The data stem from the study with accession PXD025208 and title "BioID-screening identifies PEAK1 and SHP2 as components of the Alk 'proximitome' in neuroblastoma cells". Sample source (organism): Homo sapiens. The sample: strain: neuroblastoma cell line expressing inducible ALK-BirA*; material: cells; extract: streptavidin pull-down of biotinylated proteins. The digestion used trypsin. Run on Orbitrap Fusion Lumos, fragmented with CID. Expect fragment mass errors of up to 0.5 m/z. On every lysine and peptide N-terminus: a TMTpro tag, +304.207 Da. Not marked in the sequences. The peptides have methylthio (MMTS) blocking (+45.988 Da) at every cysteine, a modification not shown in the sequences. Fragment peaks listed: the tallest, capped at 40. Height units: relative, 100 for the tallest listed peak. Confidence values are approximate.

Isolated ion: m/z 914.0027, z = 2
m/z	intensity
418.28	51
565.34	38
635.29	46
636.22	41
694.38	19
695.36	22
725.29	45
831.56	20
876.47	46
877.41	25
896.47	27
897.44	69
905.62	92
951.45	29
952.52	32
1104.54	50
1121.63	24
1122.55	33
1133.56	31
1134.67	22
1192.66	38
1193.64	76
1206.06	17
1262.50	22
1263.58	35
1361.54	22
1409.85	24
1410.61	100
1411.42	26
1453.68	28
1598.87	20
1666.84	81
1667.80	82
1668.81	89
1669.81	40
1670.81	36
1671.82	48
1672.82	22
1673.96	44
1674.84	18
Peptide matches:
1) LFEQEGLAPYLSR 0.99
Modified residues: only the fixed ones; Molecular formula: C78[13C]7H132N18[15N]2O24; Matched intensity: 29%; Bond coverage: 6 of 12; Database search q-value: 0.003; Protein: Bifunctional ligase/repressor BirA (birA, P06709); Protein positions: 252-264; Species: Escherichia coli; Neutral mass: 1825.991 Da; Residues whose order the peaks leave open: Q4-E5, G6-L7, P9-R13
Fragment assignments: 635.29 y5, 876.47 y8, 1133.56 y10, 1262.50 y11, 1409.85 y12, 418.28 b1, 565.34 b2, 694.38 b3, 951.45 b5, 1121.63 b7, 1192.66 b8, 1104.54 b7-NH3, 877.41 y8 iso1, 1134.67 y10 iso1